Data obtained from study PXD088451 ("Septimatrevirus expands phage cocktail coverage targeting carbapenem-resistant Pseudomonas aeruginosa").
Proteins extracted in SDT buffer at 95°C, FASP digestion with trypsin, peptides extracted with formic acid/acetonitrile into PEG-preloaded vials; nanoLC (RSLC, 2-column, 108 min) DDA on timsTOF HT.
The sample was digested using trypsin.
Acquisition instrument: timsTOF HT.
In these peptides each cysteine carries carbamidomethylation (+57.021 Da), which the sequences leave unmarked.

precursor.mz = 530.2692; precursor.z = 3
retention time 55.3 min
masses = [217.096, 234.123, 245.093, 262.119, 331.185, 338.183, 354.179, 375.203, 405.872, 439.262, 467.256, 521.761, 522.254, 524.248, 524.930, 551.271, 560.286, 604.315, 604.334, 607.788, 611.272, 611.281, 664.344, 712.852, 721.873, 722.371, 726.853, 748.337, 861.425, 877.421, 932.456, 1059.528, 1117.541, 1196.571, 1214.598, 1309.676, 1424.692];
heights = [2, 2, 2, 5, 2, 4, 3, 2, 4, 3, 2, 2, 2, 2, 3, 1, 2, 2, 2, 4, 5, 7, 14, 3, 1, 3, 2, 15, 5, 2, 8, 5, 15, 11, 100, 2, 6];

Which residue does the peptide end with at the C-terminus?
R, that is, arginine.

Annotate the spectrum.
338.183 y(2), 524.248 y(4), 611.281 y(5), 748.337 y(6), 861.425 y(7), 932.456 y(8), 1117.541 y(10), 1214.598 y(11), 664.344 y(12)++, 262.119 b(2), 375.203 b(3), 521.761 y(9)-H2O++, 522.254 y(9)-NH3++, 1196.571 y(11)-H2O, 1309.676 y(12)-H2O, 1424.692 y(13)-NH3, 712.852 y(13)-NH3++, 245.093 b(2)-NH3, 234.123 a(2), 354.179 internal-PGQA

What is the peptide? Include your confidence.
FNLPGQALHSGEYR
Conf.: very strong, 99%

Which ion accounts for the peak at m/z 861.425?
For m/z 861.425, the assignment is y(7): the last 7 residues (LHSGEYR), charge 1+.

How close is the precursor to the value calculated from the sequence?
By calculation the m/z is 530.2671, which means an error of +4.0 ppm.

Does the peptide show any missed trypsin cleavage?
No missed cleavages.

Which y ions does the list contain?
y2, y4, y5, y6, y7, y8, y10, y11 and y12.